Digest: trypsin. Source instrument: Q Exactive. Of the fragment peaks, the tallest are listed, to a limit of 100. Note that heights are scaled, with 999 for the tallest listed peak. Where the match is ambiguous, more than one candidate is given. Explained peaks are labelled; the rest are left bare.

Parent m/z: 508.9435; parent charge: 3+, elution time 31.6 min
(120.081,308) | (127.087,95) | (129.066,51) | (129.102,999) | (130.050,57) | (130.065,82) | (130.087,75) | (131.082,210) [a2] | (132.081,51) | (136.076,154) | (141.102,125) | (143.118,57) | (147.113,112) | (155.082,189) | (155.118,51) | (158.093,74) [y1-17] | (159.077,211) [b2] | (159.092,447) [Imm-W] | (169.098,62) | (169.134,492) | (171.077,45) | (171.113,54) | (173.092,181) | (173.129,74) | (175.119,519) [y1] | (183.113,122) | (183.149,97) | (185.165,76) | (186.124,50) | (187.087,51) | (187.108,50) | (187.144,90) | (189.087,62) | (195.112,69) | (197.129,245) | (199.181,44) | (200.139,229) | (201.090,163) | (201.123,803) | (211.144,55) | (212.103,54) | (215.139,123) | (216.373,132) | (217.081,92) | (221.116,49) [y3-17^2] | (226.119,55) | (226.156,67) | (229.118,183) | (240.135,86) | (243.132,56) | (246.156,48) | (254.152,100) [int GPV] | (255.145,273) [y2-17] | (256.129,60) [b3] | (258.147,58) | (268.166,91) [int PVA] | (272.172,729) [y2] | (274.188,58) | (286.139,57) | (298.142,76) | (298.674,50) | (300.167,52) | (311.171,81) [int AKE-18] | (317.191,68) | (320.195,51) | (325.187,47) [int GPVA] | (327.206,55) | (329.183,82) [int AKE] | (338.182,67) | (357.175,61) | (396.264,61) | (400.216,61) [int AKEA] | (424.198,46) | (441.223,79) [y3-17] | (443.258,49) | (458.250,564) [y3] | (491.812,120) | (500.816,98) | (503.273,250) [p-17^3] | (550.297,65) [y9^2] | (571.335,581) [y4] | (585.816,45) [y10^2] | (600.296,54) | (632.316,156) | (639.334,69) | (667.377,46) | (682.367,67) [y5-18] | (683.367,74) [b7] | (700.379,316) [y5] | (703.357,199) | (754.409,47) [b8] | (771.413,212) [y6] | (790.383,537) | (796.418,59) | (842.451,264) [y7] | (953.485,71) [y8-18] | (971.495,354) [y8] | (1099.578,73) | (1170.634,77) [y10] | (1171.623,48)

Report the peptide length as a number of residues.
14 residues.

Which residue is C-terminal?
It is arginine (R).

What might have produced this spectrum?
TGPVAKEAAELWPR (prob. 99%)

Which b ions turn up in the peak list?
b2, b3, b7 and b8.

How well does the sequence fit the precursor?
Taking 508.9438 as the calculated m/z, the error equals -0.6 ppm.

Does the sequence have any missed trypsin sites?
Count: 1. Location: after K6.

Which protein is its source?
Ribosomal protein L14b/L23e (AA0117_g9041, A0A177DDQ4, Alternaria alternata), residues 119 to 132; it is shared, with other genes numbering 1.